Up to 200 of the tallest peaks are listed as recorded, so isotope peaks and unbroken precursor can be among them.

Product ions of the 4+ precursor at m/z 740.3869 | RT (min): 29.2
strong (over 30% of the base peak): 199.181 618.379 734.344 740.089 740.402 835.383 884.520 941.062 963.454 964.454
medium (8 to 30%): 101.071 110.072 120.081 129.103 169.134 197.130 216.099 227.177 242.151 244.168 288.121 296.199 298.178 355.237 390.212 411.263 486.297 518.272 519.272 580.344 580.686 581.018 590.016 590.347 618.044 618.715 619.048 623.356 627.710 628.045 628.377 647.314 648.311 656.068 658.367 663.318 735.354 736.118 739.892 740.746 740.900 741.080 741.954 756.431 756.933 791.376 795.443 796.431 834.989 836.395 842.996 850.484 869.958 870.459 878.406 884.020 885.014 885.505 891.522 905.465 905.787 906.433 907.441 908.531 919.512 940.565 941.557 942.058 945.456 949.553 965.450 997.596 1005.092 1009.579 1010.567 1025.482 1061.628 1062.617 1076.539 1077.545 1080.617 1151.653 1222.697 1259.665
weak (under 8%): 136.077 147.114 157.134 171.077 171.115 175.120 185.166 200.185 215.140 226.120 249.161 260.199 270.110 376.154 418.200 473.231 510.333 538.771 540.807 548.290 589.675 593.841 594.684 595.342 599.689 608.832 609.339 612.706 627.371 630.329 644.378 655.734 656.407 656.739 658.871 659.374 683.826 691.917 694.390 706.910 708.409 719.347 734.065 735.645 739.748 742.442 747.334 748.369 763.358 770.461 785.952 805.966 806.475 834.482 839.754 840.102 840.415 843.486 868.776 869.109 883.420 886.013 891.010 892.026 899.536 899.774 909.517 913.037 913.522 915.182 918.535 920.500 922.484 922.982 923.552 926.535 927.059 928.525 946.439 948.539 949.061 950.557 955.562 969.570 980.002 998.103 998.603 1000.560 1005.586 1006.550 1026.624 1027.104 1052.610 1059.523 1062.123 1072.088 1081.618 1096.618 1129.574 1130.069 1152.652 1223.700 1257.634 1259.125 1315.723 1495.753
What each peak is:
199.181	a2
129.103	y1-18
795.443	y7
486.297	y4
227.177	b2
1009.579	y9
1080.617	y10
120.081	immonium F
101.071	immonium Q
1222.697	y12
1151.653	y11
908.531	y8
623.356	y5
355.237	b3
110.072	immonium H
136.077	immonium Y
694.390	y6
1152.652	y11+i
869.109	y25(3+)+i
147.114	y1
868.776	y25(3+)
1081.618	y10+i
1223.700	y12+i
540.807	y10(2+)
200.185	a2+i
260.199	y2
Putative peptide: IIQSPYDGTSDKAFNVAAATITAHPEIK
Match confidence: high, 90%
Modifications: none
Chemical formula: C132H208N34O43
Mass error: +1.7 ppm
Intensity explained: 15%
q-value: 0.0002
From protein: Periplasmic binding protein domain (DEACI_2058, A0A8S0WFV9)
Location: 210-237
Organism: Acididesulfobacillus acetoxydans
Precursor neutral mass: 2957.518 Da
Another precursor seems to contribute: PVTLVKERFPSKVGEVILGATSEQGGTR [z=4] - y1 175.120, b2 197.130, b3 298.178, y4 390.212, b4 411.263, b5 510.333, y5 518.272, y6 647.314, y9 906.433, y10 963.454, y11 1076.539

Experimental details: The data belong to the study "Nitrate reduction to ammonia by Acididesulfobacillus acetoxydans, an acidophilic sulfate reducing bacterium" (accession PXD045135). Species sampled: Acididesulfobacillus acetoxydans. Protein digestion was performed with trypsin. Fragmentation by HCD; spectra measured on Orbitrap Exploris 480.